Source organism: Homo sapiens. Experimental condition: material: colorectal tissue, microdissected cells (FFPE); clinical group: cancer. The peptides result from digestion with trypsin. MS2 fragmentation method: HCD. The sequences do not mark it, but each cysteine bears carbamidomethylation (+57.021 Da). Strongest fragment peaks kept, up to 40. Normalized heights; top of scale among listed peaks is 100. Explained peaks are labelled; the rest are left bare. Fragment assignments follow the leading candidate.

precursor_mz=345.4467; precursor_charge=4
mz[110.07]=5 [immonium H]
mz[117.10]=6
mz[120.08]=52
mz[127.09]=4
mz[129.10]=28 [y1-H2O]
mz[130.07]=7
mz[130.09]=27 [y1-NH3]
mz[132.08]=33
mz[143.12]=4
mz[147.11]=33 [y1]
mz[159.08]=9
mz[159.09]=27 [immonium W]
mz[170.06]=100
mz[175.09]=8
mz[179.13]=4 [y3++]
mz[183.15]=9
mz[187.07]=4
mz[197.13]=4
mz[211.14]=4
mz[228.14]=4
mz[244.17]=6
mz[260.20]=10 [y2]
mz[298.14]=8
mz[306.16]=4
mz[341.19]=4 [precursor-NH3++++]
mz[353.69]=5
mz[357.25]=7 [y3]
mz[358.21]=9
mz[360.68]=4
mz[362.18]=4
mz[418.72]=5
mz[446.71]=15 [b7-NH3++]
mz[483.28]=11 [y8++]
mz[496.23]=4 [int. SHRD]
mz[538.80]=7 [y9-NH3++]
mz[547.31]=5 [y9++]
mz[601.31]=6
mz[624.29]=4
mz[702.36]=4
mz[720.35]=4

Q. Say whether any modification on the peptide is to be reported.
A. The answer is no.

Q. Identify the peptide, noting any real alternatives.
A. WVQSHRDLPIK [99%]

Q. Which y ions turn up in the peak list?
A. y1, y2, y3, y8 and y9.

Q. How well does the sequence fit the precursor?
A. Error +4.3 ppm vs. calculated m/z 345.4452.

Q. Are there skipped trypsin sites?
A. 1 left uncut: after R6.

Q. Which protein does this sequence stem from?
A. Bifunctional glutamate/proline--tRNA ligase (EPRS1, P07814), residues 1133 to 1143.